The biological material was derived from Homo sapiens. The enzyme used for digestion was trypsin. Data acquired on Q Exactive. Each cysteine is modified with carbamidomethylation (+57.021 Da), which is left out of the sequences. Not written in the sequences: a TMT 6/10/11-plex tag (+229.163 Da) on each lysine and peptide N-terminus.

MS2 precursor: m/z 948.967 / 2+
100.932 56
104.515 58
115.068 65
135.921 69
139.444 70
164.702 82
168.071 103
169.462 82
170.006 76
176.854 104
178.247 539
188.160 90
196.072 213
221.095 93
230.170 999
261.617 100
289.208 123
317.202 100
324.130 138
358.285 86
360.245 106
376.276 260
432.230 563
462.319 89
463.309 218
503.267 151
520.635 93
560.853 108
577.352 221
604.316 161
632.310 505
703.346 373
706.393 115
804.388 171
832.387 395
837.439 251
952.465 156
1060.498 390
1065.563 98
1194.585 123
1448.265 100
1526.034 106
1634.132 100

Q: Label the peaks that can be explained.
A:
230.170: tag ion
289.208: a1
317.202: b1
376.276: y1
432.230: b2
463.309: y2
503.267: b3
577.352: y3
604.316: a4
632.310: b4
703.346: b5
706.393: y4
832.387: b6
837.439: y5
952.465: y6
1060.498: b8
1194.585: y8

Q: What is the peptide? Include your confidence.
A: SDAEAEIDMENSK
Reliability: near certain